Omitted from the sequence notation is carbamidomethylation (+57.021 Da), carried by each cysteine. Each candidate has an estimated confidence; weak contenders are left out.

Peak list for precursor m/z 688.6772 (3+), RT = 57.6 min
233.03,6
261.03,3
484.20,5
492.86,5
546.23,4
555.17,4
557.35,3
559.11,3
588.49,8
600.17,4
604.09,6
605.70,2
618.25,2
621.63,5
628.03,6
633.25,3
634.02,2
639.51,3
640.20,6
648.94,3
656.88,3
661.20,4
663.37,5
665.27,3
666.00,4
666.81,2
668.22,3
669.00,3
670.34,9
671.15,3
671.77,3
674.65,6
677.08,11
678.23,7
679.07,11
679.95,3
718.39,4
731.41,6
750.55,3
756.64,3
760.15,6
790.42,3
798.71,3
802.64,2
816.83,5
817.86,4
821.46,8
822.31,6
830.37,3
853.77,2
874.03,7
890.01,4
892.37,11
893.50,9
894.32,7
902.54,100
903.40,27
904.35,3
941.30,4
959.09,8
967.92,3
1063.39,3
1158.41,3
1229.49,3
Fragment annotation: 902.54 y16^2+, 670.34 y12-17^2+, 959.09 y17^2+, 874.03 y15^2+, 731.41 y6, 760.15 y13^2+, 492.86 y9^2+, 546.23 b5, 557.35 y10^2+, 830.37 y7
First choice: FLGNNYLEEGPVGN[Deamidated]DIRR
Match confidence: 90%
Modified residues: deamidation on N14; Precursor error: +1.2 ppm; Matched intensity: 37%; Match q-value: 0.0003

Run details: Enzymatic digestion was performed using trypsin. Which fragmentation method? CID. Fragment masses are of low resolution, good to about 0.5 m/z.